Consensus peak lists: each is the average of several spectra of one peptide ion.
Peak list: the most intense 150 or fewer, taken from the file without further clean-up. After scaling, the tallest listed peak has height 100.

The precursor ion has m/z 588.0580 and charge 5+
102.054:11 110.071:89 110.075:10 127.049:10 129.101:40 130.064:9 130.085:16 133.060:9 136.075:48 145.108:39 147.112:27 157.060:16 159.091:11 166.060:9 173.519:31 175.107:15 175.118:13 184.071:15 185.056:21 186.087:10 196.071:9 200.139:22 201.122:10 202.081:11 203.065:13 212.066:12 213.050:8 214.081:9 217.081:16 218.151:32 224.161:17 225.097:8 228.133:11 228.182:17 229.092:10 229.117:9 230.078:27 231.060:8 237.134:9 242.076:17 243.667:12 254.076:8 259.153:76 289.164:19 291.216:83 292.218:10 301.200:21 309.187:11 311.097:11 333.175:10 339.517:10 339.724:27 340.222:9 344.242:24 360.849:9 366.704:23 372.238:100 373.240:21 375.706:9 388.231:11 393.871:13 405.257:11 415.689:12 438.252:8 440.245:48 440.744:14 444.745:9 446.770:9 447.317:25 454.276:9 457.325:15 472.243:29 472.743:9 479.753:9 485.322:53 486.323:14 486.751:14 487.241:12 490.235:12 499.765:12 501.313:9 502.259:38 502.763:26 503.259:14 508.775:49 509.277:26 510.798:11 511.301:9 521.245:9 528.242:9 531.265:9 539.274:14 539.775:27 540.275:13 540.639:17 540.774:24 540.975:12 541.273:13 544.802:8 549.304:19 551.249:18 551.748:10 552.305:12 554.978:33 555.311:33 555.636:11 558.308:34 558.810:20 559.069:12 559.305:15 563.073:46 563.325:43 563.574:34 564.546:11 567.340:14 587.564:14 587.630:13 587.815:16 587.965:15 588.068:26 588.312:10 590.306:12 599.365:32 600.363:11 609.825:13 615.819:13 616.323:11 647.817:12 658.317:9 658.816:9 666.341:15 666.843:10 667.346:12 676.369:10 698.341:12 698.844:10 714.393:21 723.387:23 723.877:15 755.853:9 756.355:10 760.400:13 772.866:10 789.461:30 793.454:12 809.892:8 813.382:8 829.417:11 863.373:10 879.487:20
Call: (itraq4)-NILNDDGSS(ph)DGNDTDVHSM(ox)FDRK(itraq4)
Estimated probability: 0.65
Other candidates: (itraq4)-NILNDDGS(ph)SDGNDTDVHSM(ox)FDRK(itraq4), 0.35
These differ only in where the modification sits.
Ion assignments for the leading candidate: 110.071 Imm-H; 145.108 intact tag; 224.161 y2^2; 259.153 b1; 291.216 y1; 292.218 y1 iso1; 344.242 a2; 360.849 y7^3; 372.238 b2; 373.240 b2 iso1; 393.871 y8^3; 440.245 y6-CH4SO^2; 440.744 y6-CH4SO^2 iso1; 447.317 y2; 457.325 a3; 472.243 y6^2; 472.743 y6^2 iso1; 485.322 b3; 486.323 b3 iso1; 558.308 y8-CH4SO^2; 558.810 y8-CH4SO^2 iso1; 559.305 y8-CH4SO^2 iso2; 590.306 y8^2; 599.365 b4; 600.363 b4 iso1; 615.819 y9-CH4SO^2; 616.323 y9-CH4SO^2 iso1; 647.817 y9^2; 666.341 y10-CH4SO^2; 666.843 y10-CH4SO^2 iso1; 667.346 y10-CH4SO^2 iso2; 698.341 y10^2; 698.844 y10^2 iso1; 714.393 b5; 755.853 y11^2; 756.355 y11^2 iso1; 829.417 b6; 879.487 y6-CH4SO

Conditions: The sample was prepared from Plasmodium falciparum. Fragmentation: HCD.